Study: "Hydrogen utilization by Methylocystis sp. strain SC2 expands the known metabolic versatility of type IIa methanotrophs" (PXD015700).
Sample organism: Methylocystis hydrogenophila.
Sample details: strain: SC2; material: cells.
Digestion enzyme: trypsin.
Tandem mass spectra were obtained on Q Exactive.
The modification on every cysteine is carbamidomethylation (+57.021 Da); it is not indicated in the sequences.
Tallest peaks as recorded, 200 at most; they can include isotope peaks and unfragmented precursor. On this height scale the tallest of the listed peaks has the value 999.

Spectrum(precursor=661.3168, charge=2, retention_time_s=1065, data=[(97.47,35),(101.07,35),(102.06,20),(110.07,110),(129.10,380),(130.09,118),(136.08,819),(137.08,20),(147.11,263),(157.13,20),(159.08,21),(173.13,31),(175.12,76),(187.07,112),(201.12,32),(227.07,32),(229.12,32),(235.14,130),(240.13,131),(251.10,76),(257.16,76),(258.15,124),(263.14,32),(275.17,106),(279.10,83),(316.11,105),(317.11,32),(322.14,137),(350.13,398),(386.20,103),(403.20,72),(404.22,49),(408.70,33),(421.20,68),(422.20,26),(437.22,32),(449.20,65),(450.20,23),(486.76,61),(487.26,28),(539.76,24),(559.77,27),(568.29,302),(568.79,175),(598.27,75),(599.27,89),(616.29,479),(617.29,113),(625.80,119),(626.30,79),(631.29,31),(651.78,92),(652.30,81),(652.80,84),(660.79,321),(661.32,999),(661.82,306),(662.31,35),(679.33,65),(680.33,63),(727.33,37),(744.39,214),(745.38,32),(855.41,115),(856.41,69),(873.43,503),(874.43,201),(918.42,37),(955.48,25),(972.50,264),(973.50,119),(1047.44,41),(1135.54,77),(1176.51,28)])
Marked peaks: 101.07 is imm(Q) | 102.06 is imm(E) | 129.10 is y(1)-H2O | 130.09 is y(1)-NH3 | 136.08 is imm(Y) | 137.08 is imm(Y) isotope | 147.11 is y(1) | 159.08 is a(2) | 187.07 is b(2) | 201.12 is internal VE-CO | 229.12 is internal VE | 235.14 is internal YV-CO | 251.10 is internal DY-CO | 257.16 is y(2)-H2O | 258.15 is y(2)-NH3 | 263.14 is internal YV | 275.17 is y(2) | 279.10 is internal DY | 322.14 is a(3) | 350.13 is b(3) | 386.20 is y(3)-H2O | 404.22 is y(3) | 421.20 is a(4) | 437.22 is y(7)(2+) | 449.20 is b(4) | 450.20 is b(4) isotope | 486.76 is y(8)(2+) | 487.26 is y(8)(2+) isotope | 559.77 is y(9)-NH3(2+) | 568.29 is y(9)(2+) | 568.79 is y(9)(2+) isotope | 598.27 is y(5)-H2O | 599.27 is y(5)-NH3 | 616.29 is y(5) | 617.29 is y(5) isotope | 625.80 is y(10)(2+) | 626.30 is y(10)(2+) isotope | 652.80 is precursor-NH3(2+) | 661.32 is precursor(2+) | 661.82 is precursor(2+) isotope | 744.39 is y(6) | 855.41 is y(7)-H2O | 856.41 is y(7)-H2O isotope | 873.43 is y(7) | 874.43 is y(7) isotope | 918.42 is b(8) | 955.48 is y(8)-NH3 | 972.50 is y(8) | 973.50 is y(8) isotope
Assignment: ADYVEKPDEQK
Probability: 99%
Lower-ranked matches: none close
Chemical formula: C57H88N14O22
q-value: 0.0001
Order not fixed by the main ion series: P7-D8